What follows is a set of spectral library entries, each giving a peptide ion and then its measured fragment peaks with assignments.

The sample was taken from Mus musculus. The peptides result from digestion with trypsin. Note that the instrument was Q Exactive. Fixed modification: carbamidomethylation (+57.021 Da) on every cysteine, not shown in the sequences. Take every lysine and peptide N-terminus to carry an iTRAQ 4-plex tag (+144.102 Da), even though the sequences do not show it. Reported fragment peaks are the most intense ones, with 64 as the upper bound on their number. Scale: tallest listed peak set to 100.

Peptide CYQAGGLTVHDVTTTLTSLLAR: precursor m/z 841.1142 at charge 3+
101.07	13	Imm-Q
110.07	100	Imm-H
120.08	71	?
136.08	55	Imm-Y
145.11	57	intact tag
145.11	13	?
158.09	16	y1-NH3
175.12	97	y1
187.14	16	LT-CO internal
197.13	14	LT-H2O internal
215.14	15	LT internal
226.12	14	?
231.11	17	?
242.15	13	?
253.09	60	HD internal
255.10	14	?
258.19	18	?
277.14	16	a1
291.21	43	?
304.16	18	?
305.14	35	b1
315.21	24	?
334.15	20	?
352.16	20	VHD internal
388.86	14	?
428.30	28	?
444.26	38	?
468.20	24	b2
499.34	22	?
556.36	56	?
570.37	20	?
596.26	50	b3
655.43	24	?
660.40	16	y6
667.30	21	b4
673.82	41	b11²⁺
679.30	20	?
724.32	25	b5
762.42	19	?
770.31	20	?
781.34	68	b6
797.52	17	?
811.42	15	?
866.43	22	a7
874.53	14	y8
883.40	19	?
894.43	35	b7
975.58	22	y9
977.46	40	b8-H2O
995.47	17	b8
996.48	21	b8 13C
1018.56	15	y20-H2O²⁺
1076.63	75	y10
1094.55	16	b9
1175.70	43	y11
1239.66	14	?
1246.70	17	?
1273.73	17	?
1290.73	44	y12
1424.71	17	?
1425.72	21	?
1428.79	22	?
1537.80	34	?
1538.80	38	?
Probability correct: 0.99

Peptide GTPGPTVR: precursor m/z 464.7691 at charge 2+
110.07	16	?
112.09	8	Imm-R-NH3
136.08	8	?
145.11	44	intact tag
145.11	5	?
155.08	7	PG internal
158.09	27	y1-NH3
171.11	5	TP-CO internal
174.13	18	a1
175.12	100	y1
199.11	5	TP internal
202.13	38	b1
232.14	5	?
238.12	6	?
250.15	6	?
255.15	5	?
257.16	7	y2-NH3
259.14	12	?
259.15	6	?
274.10	5	?
274.19	7	y2
275.18	37	a2
276.15	6	?
276.17	38	?
278.15	10	?
290.15	10	?
291.21	17	?
303.18	24	b2
305.18	5	?
313.68	5	y6²⁺
335.17	18	?
353.18	7	TPGP internal
378.25	5	?
424.26	6	?
434.24	12	?
439.24	5	b4-H2O
442.76	12	?
452.25	10	PGPTV internal
453.25	6	?
455.26	10	y4-NH3
455.77	19	prec-H2O²⁺
457.25	33	b4
472.29	12	y4
512.28	8	y5-NH3
529.31	27	y5
550.27	9	?
551.27	14	?
566.33	8	?
582.34	5	?
609.34	20	y6-NH3
626.36	99	y6
637.35	12	b6-H2O
649.34	13	?
650.34	23	?
655.36	8	b6
683.38	12	?
684.28	6	?
727.41	16	y7
740.41	20	?
765.36	6	?
766.42	14	?
782.38	23	?
783.38	90	?
784.44	77	?
Probability correct: 0.99

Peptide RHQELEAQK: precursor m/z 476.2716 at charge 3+
102.06	8	Imm-E
110.07	45	Imm-H
145.11	39	intact tag
158.09	16	?
163.12	36	?
175.12	44	?
195.16	13	?
198.11	7	?
209.16	8	?
228.18	13	?
230.68	17	?
266.67	60	?
269.67	7	?
278.67	8	?
283.67	15	b3²⁺
286.15	16	?
291.21	100	y1
303.13	8	?
327.20	8	?
334.19	45	?
339.67	10	b4-NH3²⁺
348.19	65	b4²⁺
348.24	11	?
350.21	10	?
358.71	9	?
359.21	9	?
375.72	8	?
378.25	47	?
388.27	23	?
390.73	17	?
402.25	24	y2-NH3
404.73	25	b5²⁺
417.22	8	?
419.27	13	y2
429.24	9	?
449.28	8	?
452.22	7	?
458.22	14	?
458.28	7	?
459.27	27	?
460.21	14	?
462.24	11	?
469.25	15	b6²⁺
472.26	36	?
479.30	16	?
490.31	33	y3
532.33	21	?
550.33	8	?
601.34	12	y4-H2O
619.35	19	y4
637.36	11	?
638.36	12	?
667.37	7	a4
695.37	15	b4
708.36	13	?
736.34	18	?
771.34	11	?
772.33	10	?
779.37	8	?
807.37	38	?
807.45	7	?
808.38	9	?
808.45	7	b5
893.49	11	?
Probability correct: 0.99

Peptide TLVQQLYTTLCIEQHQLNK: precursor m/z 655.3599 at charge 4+
101.07	20	Imm-Q
104.05	35	?
110.07	68	Imm-H
120.08	22	?
133.04	26	Imm-C(cam)
136.08	100	Imm-Y
145.11	22	intact tag
207.09	17	?
240.10	12	?
242.11	13	?
246.13	22	LC-CO internal
258.19	13	?
274.12	19	LC internal
291.21	35	y1
293.69	20	?
315.21	15	?
320.17	15	?
357.72	13	?
359.24	45	b2
405.26	29	y2
428.30	18	?
430.31	14	a3
442.28	19	?
458.31	79	b3
460.29	27	?
475.34	13	?
494.27	13	?
499.34	49	?
508.27	13	?
518.34	35	y3
570.37	73	?
586.37	65	b4
603.40	15	?
629.38	17	y4-NH3
640.38	12	?
646.40	26	y4
657.34	36	y9²⁺
665.85	18	?
666.35	18	?
679.35	15	?
679.85	34	?
680.35	69	?
683.46	14	?
712.36	20	?
713.88	16	y10²⁺
714.43	83	b5
736.39	16	?
736.89	20	?
764.41	12	y11²⁺
783.46	34	y5
786.43	11	?
793.44	17	?
811.42	15	?
814.93	13	y12²⁺
820.93	14	?
827.51	30	b6
896.46	11	y13²⁺
976.50	18	?
993.48	15	?
994.51	20	?
1040.56	22	y7
1077.53	11	?
1220.63	12	?
1221.63	27	?
Probability correct: 0.99

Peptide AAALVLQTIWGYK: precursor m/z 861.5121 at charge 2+
100.17	3	?
105.66	3	?
107.30	3	?
110.07	7	?
120.08	4	?
129.10	5	?
136.08	6	Imm-Y
137.32	3	?
145.11	16	intact tag
146.64	3	?
159.09	10	Imm-W
169.71	4	?
175.12	8	?
178.01	4	?
185.16	4	?
188.15	13	a1
197.92	4	?
199.14	5	?
203.15	5	?
210.69	4	?
212.10	6	?
216.15	8	b1
219.80	4	?
258.53	5	?
287.18	17	b2
291.21	32	y1
305.16	5	?
325.19	8	LQT-H2O internal
330.23	13	a3
333.15	6	?
334.16	6	?
343.20	5	LQT internal
344.75	4	?
358.22	100	b3
443.31	12	a4
452.88	5	?
454.28	21	y2
471.30	65	b4
475.25	9	?
511.30	37	y3
533.30	9	?
563.16	5	?
566.33	5	?
570.37	28	b5
620.26	5	?
680.35	6	y4-NH3
683.46	9	b6
697.38	38	y4
771.17	5	?
911.51	12	y6
1019.70	6	?
1120.67	5	?
1152.64	7	y8
1482.43	6	?
Probability correct: 0.99

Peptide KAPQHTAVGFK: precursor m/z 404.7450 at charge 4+
110.07	65	Imm-H
120.08	18	Imm-F
136.08	9	?
145.11	17	intact tag
145.11	4	?
163.12	10	?
175.12	8	?
177.10	3	?
193.11	3	?
195.16	5	?
221.10	3	?
223.15	6	?
228.18	7	?
234.66	3	?
244.68	3	b2²⁺
246.19	4	?
257.14	3	?
258.19	3	?
259.15	9	?
274.15	5	?
274.84	7	?
284.18	4	b5³⁺
289.21	5	?
291.21	100	y1
301.20	7	?
301.71	4	?
302.52	9	?
303.18	3	?
308.53	4	?
309.67	3	?
311.86	17	?
317.86	4	b6³⁺
323.67	5	?
326.20	11	?
343.23	16	?
356.73	3	?
357.23	30	b4²⁺
373.22	9	?
388.23	4	?
388.27	23	?
391.20	3	?
396.74	3	?
402.25	5	?
411.76	18	?
425.76	6	b5²⁺
438.28	11	y2
454.27	4	?
467.28	7	b6-H2O²⁺
488.34	3	b2
495.30	27	y3
500.26	5	?
513.28	3	?
514.26	10	?
534.79	5	?
542.25	10	?
594.37	8	y4
601.33	3	?
629.30	4	?
648.36	3	?
661.33	3	?
663.39	7	b10²⁺
665.39	3	?
685.46	3	a4
713.46	11	b4
Probability correct: 0.99